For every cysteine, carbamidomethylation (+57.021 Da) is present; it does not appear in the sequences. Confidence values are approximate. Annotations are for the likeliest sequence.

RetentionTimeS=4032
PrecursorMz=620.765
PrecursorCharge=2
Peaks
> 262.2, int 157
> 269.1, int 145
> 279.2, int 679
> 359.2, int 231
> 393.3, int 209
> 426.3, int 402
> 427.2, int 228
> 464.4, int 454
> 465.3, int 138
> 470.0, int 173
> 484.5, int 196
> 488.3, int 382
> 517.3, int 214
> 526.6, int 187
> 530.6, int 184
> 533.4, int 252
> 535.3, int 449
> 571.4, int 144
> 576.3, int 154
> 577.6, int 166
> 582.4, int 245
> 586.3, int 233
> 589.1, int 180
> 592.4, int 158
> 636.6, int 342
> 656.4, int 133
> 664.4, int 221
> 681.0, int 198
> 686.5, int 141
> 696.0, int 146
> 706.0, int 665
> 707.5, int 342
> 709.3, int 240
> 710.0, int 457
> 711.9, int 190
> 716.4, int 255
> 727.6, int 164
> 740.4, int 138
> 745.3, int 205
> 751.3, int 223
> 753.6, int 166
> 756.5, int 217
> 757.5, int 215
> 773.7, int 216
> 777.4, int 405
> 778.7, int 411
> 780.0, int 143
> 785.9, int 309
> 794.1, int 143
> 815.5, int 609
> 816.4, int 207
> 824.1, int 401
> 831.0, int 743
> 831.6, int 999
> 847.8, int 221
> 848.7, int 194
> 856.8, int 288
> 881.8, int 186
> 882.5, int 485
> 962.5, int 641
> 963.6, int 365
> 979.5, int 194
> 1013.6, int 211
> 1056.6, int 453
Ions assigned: 262.2 = y2 +SR | 393.3 = y3 +M | 464.4 = y4 +A | 535.3 = y5 +A | 753.6 = y7 +FA | 882.5 = y8 +E | 359.2 = b3 +(fo)-NSE | 488.3 = b4 +E | 777.4 = b7 +FAA | 979.5 = b9 +AM | 517.3 = y5-H2O | 465.3 = y4 M+1
Rank 1: (fo)-NSEEFAAAMSR, 85%
PTMs: formylation on the N-terminus
Share of listed intensity explained: 19%
Bond coverage: 6 of 10
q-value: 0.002
Protein match: Apolipoprotein B-100 (APOB, P04114)
Location: 118-128
Protein's organism: Homo sapiens
Stretches of unproven order: N1-E3, F5-A6, S10-R11

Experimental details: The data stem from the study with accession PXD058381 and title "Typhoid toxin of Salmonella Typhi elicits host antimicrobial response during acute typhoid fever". This sample is of Homo sapiens origin. The digestion used trypsin. Run on LTQ Orbitrap Elite, fragmented with CID. MS2 resolution: low (0.5 m/z tolerance).